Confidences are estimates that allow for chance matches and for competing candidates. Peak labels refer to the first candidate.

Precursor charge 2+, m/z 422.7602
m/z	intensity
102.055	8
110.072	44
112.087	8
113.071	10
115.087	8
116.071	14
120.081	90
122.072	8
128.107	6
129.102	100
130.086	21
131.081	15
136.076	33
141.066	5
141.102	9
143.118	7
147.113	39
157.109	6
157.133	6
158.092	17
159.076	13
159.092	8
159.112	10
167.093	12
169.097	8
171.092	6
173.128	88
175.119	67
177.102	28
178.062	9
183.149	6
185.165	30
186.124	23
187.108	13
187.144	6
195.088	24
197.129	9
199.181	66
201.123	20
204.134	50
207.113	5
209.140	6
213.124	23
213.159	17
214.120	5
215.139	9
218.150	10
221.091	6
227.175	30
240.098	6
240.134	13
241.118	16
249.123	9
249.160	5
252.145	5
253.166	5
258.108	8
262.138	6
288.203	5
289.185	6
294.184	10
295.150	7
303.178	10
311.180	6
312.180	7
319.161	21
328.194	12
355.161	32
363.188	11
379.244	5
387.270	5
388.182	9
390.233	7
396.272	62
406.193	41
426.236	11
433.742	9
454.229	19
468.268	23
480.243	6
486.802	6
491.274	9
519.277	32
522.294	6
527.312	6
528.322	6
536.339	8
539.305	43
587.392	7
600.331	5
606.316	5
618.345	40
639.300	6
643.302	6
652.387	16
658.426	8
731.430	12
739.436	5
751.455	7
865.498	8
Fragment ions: 147.113 y1 +K; 204.134 y2 +G; 319.161 y3 +D; 406.193 y4 +S; 519.277 y5 +L; 618.345 y6 +V; 731.430 y7 +L; 227.175 b2 +IL; 129.102 y1-H2O; 130.086 y1-NH3; 186.124 y2-H2O; 187.108 y2-NH3; 388.182 y4-H2O; 195.088 y4-NH3^2; 600.331 y6-H2O; 199.181 a2
Assignment: ILVLSDGK
Posterior probability: 99%
Calculated mass: 843.5066 Da | Mass error: -0.9 ppm | Share of listed intensity explained: 31% | Backbone bonds with an ion: 7 of 7 | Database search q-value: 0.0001 | Neutral mass: 843.506 Da

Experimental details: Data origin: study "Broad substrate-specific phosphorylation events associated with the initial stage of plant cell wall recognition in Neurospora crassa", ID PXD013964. The sample analysed here came from Neurospora crassa. Protein cleavage by trypsin. Instrument of acquisition: Q Exactive.